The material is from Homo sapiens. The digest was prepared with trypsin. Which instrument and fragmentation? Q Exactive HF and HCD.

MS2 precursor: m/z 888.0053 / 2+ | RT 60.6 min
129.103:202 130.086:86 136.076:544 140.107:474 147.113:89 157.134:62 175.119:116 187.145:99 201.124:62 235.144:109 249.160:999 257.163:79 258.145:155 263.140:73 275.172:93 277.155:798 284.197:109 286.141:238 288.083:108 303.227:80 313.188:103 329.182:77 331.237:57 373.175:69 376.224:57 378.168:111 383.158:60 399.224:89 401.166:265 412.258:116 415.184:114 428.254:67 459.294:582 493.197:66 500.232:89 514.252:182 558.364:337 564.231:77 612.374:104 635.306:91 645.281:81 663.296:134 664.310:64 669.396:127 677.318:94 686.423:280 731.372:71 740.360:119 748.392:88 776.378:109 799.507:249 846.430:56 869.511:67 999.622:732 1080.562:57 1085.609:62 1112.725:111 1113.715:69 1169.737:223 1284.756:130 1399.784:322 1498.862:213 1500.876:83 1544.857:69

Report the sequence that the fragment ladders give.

Precursor: m/z 888.0053; charge: 2+; neutral mass: 1773.996 Da.

Reading from the C-terminal end, the y series starts at water plus a proton (19.018):
y1 147.113: +128.095 = K
y2 275.172: +128.059 = Q
y(n) 459.294: +184.122 = a gap, perhaps A + L/I
y(n) 558.364: +99.070 = V
y(n) 686.423: +128.059 = Q
y(n) 799.507: +113.084 = L/I
y(n) 999.622: +200.115 = a gap, perhaps L/I + S, or T + V
y(n) 1169.737: +170.115 = a gap, perhaps A + V, or G + L/I
y(n) 1284.756: +115.019 = D
y(n) 1399.784: +115.028 = D
y(n) 1498.862: +99.078 = V
From the last y ion to the intact peptide (MH+): 276.14 = a gap, perhaps L/I + Y

b-ion ladder, read starting at the N-terminus, from a single proton (1.007):
b2 277.155: +276.148 = a gap, perhaps L/I + Y
b3 376.224: +99.069 = V
b(n) 663.296: +287.072 = an unread stretch
b(n) 776.378: +113.082 = L/I

Across the two ladders, b 663.296 to the complement of y 1169.737: 57.02 = G

The steps fix {276.148}VDDGL{200.115}LQV{184.122}QK, where a mass stands for residues that they leave open. Leu and Ile weigh the same, so both are written L.

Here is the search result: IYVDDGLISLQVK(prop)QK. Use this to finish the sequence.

The gap of 276.148 is IY, calculated 276.147.
The gap of 200.115 is IS, calculated 200.116.
The gap of 184.122 is K(prop), calculated 184.121.
Total: 1773.988 Da calculated, 1773.996 Da from the precursor.

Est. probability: 0.90
Assignments:
m/z 129.103: y1-H2O
m/z 130.086: y1-NH3
m/z 136.076: Y immonium
m/z 147.113: y1
m/z 201.124: int. IS
m/z 235.144: int. YV-CO
m/z 249.160: a2
m/z 257.163: y2-H2O
m/z 258.145: y2-NH3
m/z 263.140: int. YV
m/z 275.172: y2
m/z 277.155: b2
m/z 284.197: int. VK(prop)
m/z 286.141: int. DGL
m/z 288.083: int. DDG
m/z 313.188: int. K(prop)Q
m/z 329.182: int. SLQ
m/z 376.224: b3
m/z 378.168: int. YVD
m/z 399.224: int. DGLI
m/z 401.166: int. DDGL
m/z 412.258: int. QVK(prop)
m/z 428.254: int. SLQV
m/z 459.294: y3
m/z 493.197: int. YVDD
m/z 558.364: y4
m/z 635.306: a6
m/z 663.296: b6
m/z 669.396: y5-NH3
m/z 686.423: y5
m/z 748.392: a7
m/z 776.378: b7
m/z 799.507: y6
m/z 869.511: y7-NH3
m/z 999.622: y8
m/z 1169.737: y10
m/z 1284.756: y11
m/z 1399.784: y12
m/z 1498.862: y13